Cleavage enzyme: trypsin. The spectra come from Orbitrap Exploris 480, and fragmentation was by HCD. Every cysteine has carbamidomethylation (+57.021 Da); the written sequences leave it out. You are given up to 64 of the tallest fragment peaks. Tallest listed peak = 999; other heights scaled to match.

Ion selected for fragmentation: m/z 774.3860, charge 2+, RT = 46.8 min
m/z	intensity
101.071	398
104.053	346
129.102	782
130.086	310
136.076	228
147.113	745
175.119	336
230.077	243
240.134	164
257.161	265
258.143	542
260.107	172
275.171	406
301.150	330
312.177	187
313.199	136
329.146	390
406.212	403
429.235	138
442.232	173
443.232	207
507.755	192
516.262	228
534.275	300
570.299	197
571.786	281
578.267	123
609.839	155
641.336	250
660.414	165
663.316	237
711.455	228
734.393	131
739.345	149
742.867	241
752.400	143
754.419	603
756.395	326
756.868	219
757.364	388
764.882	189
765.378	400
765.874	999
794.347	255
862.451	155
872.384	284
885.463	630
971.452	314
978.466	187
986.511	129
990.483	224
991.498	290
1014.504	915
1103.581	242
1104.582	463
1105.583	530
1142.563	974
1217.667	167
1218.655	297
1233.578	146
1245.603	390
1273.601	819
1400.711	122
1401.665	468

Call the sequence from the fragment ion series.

The precursor, m/z 774.3860 with charge state 2+, has neutral mass 1546.757 Da.

y ions, from the C-terminus, starting at water plus a proton (19.018):
y1 147.113: +128.095 = K
y2 275.171: +128.058 = Q
y3 406.212: +131.041 = M
y4 534.275: +128.063 = Q
y5 663.316: +129.041 = E
y6 794.347: +131.031 = M
y8 978.466: +184.119 = maybe A + L/I; order not shown
Interval from the last y ion to the full peptide (MH+): 569.30 = an open gap

b ladder from the N-terminus, baseline proton = 1.007:
b? 313.199: +312.192 = tentatively R + R
b? 570.299: +257.100 = maybe A + W, or C(+57.02) + P, or E + Q; order not shown
b? 641.336: +71.037 = A
b? 754.419: +113.083 = L/I
b? 885.463: +131.044 = M
b? 1014.504: +129.041 = E
b? 1142.563: +128.059 = Q
b? 1273.601: +131.038 = M
b? 1401.665: +128.064 = Q
What is left from the last b ion to MH+ less water: 128.09 = K

These steps get as far as <gap 312.192><gap 257.100>ALMEQMQK, leaving the gaps open. Leu and Ile weigh the same, so both are written L.

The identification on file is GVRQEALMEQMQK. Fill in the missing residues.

GVR weighs 312.191, for the gap of 312.192.
QE weighs 257.101, for the gap of 257.100.
Whole peptide: calculated 1546.760 Da, measured 1546.757.

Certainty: 99%
Peak annotations:
precursor-NH3^2: 765.874
b10: 1142.563
b9: 1014.504
b11: 1273.601
a2: 129.102
y1: 147.113
b8: 885.463
b7: 754.419
y2-NH3: 258.143
b12: 1401.665
y2: 275.171
y3: 406.212
precursor-H2O^2: 765.378
Q immonium: 101.071
a11: 1245.603
QEA internal: 329.146
M immonium: 104.053
y1-NH3: 130.086
y4: 534.275
b10^2: 571.786
y2-H2O: 257.161
y6: 794.347
b6: 641.336
y5: 663.316
y4-H2O: 516.262
b8^2: 443.232
b5: 570.299
b9^2: 507.755
y8: 978.466
QEAL internal: 442.232
QM internal: 260.107
b3: 313.199
a9: 986.511